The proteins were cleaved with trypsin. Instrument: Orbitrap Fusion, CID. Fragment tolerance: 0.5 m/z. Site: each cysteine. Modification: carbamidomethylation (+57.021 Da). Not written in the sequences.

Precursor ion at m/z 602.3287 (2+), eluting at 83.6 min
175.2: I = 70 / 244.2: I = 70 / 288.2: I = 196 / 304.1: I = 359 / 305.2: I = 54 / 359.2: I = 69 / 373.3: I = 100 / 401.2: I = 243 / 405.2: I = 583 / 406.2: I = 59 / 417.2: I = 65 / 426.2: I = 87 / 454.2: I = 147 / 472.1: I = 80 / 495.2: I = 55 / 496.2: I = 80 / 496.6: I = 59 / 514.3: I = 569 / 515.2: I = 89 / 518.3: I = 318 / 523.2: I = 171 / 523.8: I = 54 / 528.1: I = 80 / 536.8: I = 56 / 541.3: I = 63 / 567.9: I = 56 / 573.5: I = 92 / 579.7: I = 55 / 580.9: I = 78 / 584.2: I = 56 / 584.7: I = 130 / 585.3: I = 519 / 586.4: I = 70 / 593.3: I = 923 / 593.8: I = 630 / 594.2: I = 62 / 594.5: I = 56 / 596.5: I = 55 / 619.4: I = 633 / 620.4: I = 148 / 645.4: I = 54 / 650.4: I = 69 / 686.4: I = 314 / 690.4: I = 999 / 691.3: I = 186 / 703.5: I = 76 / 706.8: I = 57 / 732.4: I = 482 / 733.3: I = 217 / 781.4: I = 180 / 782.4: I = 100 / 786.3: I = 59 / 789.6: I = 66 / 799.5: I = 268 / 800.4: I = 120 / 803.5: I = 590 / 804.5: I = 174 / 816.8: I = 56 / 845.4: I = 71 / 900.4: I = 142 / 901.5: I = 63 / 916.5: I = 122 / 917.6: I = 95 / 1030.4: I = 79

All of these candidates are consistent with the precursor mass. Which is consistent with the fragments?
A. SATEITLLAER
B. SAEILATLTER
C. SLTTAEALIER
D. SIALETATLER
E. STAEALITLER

Best fit: B

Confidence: 99%
Matched peaks: 175.2 is y1, 288.2 is b3, 304.1 is y2, 373.3 is a4, 401.2 is b4, 405.2 is y3, 406.2 is y3+i, 496.2 is b5-18, 514.3 is b5, 515.2 is b5+i, 518.3 is y4, 585.3 is b6, 586.4 is b6+i, 593.3 is precursor-18^2, 619.4 is y5, 620.4 is y5+i, 686.4 is b7, 690.4 is y6, 691.3 is y6+i, 781.4 is b8-18, 782.4 is b8-18+i, 799.5 is b8, 800.4 is b8+i, 803.5 is y7, 804.5 is y7+i, 900.4 is b9, 901.5 is b9+i, 916.5 is y8